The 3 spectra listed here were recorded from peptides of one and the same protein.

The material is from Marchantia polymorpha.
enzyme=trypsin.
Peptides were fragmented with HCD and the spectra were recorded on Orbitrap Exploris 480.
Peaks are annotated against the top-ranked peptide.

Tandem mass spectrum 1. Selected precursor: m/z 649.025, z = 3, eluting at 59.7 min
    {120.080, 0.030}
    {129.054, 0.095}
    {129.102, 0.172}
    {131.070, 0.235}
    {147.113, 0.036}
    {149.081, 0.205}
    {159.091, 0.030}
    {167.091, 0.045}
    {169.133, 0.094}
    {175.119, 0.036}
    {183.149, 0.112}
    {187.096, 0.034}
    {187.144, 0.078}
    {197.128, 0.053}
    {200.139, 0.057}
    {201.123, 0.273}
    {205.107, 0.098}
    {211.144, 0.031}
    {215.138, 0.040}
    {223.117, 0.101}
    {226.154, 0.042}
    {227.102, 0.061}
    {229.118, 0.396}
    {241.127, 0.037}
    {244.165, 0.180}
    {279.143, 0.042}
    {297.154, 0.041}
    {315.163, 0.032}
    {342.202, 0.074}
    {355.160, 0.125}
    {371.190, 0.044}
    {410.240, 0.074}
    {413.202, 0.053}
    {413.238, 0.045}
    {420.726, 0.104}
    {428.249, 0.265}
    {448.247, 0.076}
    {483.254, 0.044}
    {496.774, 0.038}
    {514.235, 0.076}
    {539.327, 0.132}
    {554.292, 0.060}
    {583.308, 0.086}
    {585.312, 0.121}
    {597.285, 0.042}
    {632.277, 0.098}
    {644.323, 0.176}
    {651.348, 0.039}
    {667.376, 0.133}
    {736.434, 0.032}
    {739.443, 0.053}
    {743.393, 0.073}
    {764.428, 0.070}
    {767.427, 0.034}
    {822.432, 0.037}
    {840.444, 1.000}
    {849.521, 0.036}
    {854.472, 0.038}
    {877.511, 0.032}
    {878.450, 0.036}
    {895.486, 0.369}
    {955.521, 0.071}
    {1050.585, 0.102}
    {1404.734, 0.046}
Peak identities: y1+ = 147.113, y2+ = 244.165, y4+ = 428.249, y6+ = 644.323, y7+ = 743.393, y8+ = 840.444, y8++ = 420.726, y10+ = 1050.585, y13+ = 1404.734, b2+ = 229.118, b3+ = 342.202, b4+ = 413.238, b7+ = 767.427, b8+ = 895.486, b8++ = 448.247, b9++ = 496.774, y1-H2O+ = 129.102, y2-H2O+ = 226.154, y4-H2O+ = 410.240, y8-H2O+ = 822.432, a2+ = 201.123, internal PV-CO = 169.133, internal PL-CO = 183.149, internal PV = 197.128, internal AK = 200.139, internal PL = 211.144, internal PE = 227.102, internal PEQ = 355.160, internal PVSE = 413.202, internal KPEQ = 483.254, internal PVSEPS = 597.285
Proposed peptide: VEIAKPEQPLPVSEPSPK [0.99]

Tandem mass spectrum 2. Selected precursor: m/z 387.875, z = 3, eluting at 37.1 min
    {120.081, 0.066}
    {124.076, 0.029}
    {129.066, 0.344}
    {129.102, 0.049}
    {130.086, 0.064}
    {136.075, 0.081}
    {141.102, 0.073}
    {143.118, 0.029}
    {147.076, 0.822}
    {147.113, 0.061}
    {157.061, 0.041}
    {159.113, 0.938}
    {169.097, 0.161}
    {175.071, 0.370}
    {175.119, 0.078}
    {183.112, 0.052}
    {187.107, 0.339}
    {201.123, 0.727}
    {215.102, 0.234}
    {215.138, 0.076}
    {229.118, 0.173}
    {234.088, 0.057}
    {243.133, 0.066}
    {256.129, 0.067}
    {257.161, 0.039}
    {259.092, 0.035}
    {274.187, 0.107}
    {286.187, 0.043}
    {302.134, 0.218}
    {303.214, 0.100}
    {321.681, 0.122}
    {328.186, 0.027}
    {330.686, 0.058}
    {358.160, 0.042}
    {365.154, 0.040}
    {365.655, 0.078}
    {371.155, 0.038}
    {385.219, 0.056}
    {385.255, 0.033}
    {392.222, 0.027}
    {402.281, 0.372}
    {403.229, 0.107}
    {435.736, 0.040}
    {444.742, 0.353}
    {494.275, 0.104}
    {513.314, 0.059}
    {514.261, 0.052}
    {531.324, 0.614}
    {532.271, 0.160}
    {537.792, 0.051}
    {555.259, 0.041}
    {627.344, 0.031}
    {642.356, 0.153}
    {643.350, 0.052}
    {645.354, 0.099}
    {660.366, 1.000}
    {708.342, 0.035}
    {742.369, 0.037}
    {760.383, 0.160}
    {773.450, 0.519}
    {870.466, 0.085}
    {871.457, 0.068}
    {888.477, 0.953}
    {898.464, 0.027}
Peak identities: y1+ = 147.113, y2+ = 303.214, y3+ = 402.281, y4+ = 531.324, y5+ = 660.366, y5++ = 330.686, y6+ = 773.450, y7+ = 888.477, y7++ = 444.742, y8++ = 494.275, y9++ = 537.792, b2+ = 175.071, y1-H2O+ = 129.102, y1-NH3+ = 130.086, y2-NH3+ = 286.187, y3-NH3+ = 385.255, y4-H2O+ = 513.314, y4-H2O++ = 257.161, y5-H2O+ = 642.356, y5-H2O++ = 321.681, y7-H2O+ = 870.466, y7-NH3+ = 871.457, y7-H2O++ = 435.736, b2-H2O+ = 157.061, b3-H2O+ = 256.129, b4-H2O+ = 371.155, a2+ = 147.076, internal SV-CO = 159.113, internal SV-H2O = 169.097, internal SV = 187.107, internal DL-CO = 201.123, internal VD = 215.102, internal LE-CO = 215.138, internal DL = 229.118, internal LE = 243.133, internal EE = 259.092, internal SVD = 302.134, internal VDL = 328.186, internal DLE = 358.160, internal EVR = 385.219, internal EEVR = 514.261
Proposed peptide: SSVDLEEVRK [0.99]

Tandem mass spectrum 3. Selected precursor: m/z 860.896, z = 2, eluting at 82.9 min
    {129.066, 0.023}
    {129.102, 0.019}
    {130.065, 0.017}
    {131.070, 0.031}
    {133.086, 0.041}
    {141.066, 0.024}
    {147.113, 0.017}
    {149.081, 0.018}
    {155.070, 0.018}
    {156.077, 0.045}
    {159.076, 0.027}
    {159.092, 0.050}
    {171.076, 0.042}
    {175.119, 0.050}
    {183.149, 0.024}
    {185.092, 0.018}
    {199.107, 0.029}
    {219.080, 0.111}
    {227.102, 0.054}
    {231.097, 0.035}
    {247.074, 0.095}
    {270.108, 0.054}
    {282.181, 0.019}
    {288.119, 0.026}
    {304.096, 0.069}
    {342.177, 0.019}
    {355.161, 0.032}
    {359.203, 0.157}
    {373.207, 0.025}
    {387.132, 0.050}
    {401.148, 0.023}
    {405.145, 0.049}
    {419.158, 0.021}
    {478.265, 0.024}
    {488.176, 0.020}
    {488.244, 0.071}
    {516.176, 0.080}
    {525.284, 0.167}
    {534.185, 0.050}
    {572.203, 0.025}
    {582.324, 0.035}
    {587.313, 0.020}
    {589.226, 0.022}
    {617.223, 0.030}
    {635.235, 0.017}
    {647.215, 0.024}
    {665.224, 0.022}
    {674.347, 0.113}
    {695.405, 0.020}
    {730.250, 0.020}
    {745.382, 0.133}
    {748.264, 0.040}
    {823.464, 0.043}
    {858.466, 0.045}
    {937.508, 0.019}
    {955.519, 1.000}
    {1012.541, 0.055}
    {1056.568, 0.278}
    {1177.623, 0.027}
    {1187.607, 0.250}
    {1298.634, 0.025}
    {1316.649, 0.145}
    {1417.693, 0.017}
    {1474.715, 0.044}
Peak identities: y1+ = 175.119, y3+ = 359.203, y4+ = 488.244, y5+ = 587.313, y6+ = 674.347, y7+ = 745.382, y8+ = 858.466, y9+ = 955.519, y9++ = 478.265, y10+ = 1056.568, y11+ = 1187.607, y12+ = 1316.649, y13+ = 1417.693, y14+ = 1474.715, b2+ = 247.074, b3+ = 304.096, b4+ = 405.145, b5+ = 534.185, b6+ = 665.224, y3-NH3+ = 342.177, y9-H2O+ = 937.508, y12-H2O+ = 1298.634, b4-H2O+ = 387.132, b5-H2O+ = 516.176, b6-H2O+ = 647.215, b7-H2O+ = 748.264, a2+ = 219.080, internal GT-H2O = 141.066, internal GT = 159.076, internal PS = 185.092, internal TP = 199.107, internal EP = 227.102, internal TE = 231.097, internal GTE-H2O = 270.108, internal PIA = 282.181, internal GTE = 288.119, internal MGTE = 419.158
Proposed peptide: DMGTEMTPIASVEPSR [0.99]

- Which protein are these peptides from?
  Remorin C-terminal domain-containing protein (AXG93_4332s1040, A0A176W2E2).

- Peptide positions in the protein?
  VEIAKPEQPLPVSEPSPK (589-606), DMGTEMTPIASVEPSR (611-626), SSVDLEEVRK (717-726).

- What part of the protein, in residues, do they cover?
  They cover 44 of 841 residues (5%).